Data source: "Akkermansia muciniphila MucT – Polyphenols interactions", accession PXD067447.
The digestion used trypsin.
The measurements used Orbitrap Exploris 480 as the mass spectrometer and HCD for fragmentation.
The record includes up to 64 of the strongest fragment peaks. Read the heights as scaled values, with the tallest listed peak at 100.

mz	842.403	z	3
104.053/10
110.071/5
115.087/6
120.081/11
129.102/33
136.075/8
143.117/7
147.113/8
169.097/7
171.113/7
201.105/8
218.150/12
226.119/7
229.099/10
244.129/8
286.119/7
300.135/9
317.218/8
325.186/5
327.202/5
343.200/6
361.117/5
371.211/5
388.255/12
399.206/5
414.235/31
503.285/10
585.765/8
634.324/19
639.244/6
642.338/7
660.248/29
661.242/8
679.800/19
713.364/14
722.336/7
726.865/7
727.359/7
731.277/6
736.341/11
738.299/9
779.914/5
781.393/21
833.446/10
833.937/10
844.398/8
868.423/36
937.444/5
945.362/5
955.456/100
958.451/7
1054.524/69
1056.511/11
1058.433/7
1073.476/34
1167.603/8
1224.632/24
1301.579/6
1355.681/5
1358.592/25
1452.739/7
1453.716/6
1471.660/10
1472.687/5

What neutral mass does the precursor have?
Subtract 1.00728 from the m/z and multiply the result by 3: 2524.187 Da.

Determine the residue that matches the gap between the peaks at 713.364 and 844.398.
Delta = 131.034; match: methionine (M) (residue mass 131.040).

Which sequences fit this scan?
DKVAPMAMNDPMGIVSSFMDAVAK, probability 99%

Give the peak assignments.
104.053 imm(M); 120.081 imm(F); 129.102 y1-H2O; 143.117 internal-VA-CO; 147.113 y1; 169.097 internal-AP; 171.113 internal-VA; 201.105 internal-PM-CO; 218.150 y2; 226.119 b2-H2O; 229.099 internal-PM; 244.129 b2; 300.135 internal-APM; 317.218 y3; 325.186 b3-H2O; 343.200 b3; 361.117 internal-MND; 388.255 y4; 399.206 internal-VAPM; 414.235 b4; 503.285 y5; 585.765 b11^2; 634.324 y6; 660.248 internal-PMAMND; 679.800 b13^2; 713.364 b7; 726.865 y14^2; 736.341 b14^2; 781.393 y7; 844.398 b8; 868.423 y8; 937.444 y9-H2O; 955.456 y9; 958.451 b9; 1054.524 y10; 1073.476 b10; 1167.603 y11; 1224.632 y12; 1301.579 b12; 1355.681 y13; 1358.592 b13; 1471.660 b14

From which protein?
OmpA/MotB domain protein (Amuc_0682, B2UPY4), residues 187 to 210.